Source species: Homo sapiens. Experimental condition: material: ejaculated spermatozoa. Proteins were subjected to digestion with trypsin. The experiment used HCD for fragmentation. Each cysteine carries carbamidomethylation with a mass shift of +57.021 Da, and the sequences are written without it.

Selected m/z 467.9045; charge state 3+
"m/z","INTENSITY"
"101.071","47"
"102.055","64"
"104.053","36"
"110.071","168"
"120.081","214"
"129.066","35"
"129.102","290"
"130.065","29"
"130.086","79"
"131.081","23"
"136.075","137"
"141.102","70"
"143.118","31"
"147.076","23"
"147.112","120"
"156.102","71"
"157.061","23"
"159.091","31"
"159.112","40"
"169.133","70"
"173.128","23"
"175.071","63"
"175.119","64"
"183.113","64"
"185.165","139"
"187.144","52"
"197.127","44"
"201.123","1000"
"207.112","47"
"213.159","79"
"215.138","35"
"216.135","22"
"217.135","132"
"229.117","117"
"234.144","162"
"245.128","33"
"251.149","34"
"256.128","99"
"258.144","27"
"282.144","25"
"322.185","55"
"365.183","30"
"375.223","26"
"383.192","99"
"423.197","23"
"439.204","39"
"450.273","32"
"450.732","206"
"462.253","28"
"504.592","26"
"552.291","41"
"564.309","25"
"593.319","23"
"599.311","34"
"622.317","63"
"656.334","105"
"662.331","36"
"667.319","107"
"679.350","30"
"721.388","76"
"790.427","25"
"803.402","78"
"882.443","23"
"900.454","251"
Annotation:
- 147.112: y1 +K
- 234.144: y2 +S
- 462.253: y4 +LD
- 656.334: y6 +GH
- 900.454: y8 +PF
- 450.732: y8^2+
- 229.117: b2 +DI
- 129.102: y1-H2O
- 130.086: y1-NH3
- 216.135: y2-H2O
- 882.443: y8-H2O
- 201.123: a2
- 147.076: internal SS-CO
- 157.061: internal SS-H2O
- 169.133: internal VP-CO
- 175.071: internal SS
- 197.127: internal VP
- 217.135: internal PF-CO
- 245.128: internal PF
- 251.149: internal HL
- 423.197: internal GHLD
- 552.291: internal PFGHL
- 667.319: internal PFGHLD
- 110.071: imm H
- 120.081: imm F
Peptide matches:
1. DISSVPFGHLDSK, probability 99%
Formula: C62H96N16O21 | Theoretical neutral mass: 1400.6936 Da | Bond coverage: 6 of 12 | Taxon: Homo sapiens | Residues whose order the peaks leave open: D1-I2, S3-V5, P6-F7, G8-H9, L10-D11